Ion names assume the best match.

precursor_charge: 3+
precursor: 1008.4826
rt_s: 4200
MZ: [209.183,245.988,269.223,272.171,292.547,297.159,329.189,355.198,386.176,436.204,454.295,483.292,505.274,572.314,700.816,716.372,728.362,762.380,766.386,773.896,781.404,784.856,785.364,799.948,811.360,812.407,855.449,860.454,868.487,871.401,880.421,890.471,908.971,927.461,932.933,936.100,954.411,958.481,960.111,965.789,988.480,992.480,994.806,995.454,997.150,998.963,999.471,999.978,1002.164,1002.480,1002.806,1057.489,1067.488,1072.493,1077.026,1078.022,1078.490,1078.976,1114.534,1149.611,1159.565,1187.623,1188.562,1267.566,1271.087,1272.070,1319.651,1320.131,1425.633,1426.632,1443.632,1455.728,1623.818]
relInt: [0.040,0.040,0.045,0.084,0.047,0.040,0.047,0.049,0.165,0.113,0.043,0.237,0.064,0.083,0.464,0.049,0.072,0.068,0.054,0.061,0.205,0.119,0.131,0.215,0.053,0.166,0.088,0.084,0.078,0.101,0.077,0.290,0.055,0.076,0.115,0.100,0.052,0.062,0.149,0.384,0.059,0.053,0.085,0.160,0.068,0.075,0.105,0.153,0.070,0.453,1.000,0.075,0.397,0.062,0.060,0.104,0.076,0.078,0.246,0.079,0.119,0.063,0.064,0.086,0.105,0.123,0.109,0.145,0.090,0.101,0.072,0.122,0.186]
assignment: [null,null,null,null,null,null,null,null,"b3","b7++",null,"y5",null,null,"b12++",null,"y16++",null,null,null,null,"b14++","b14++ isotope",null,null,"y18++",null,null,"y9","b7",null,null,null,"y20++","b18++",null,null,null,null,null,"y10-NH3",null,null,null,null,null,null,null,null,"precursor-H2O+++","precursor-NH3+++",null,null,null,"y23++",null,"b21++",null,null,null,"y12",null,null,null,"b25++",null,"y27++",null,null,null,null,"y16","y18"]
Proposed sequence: NRDRAEEPMATEPAPAGAPGDLGSQPPAAK with a sodium ion in place of a proton (+21.982 Da) (unlocalised) (about even, 40%)
Precursor neutral mass: 3022.426 Da

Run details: Species in the dataset: Homo sapiens and Mus musculus. The digestion used trypsin. MS/MS acquired on Q Exactive.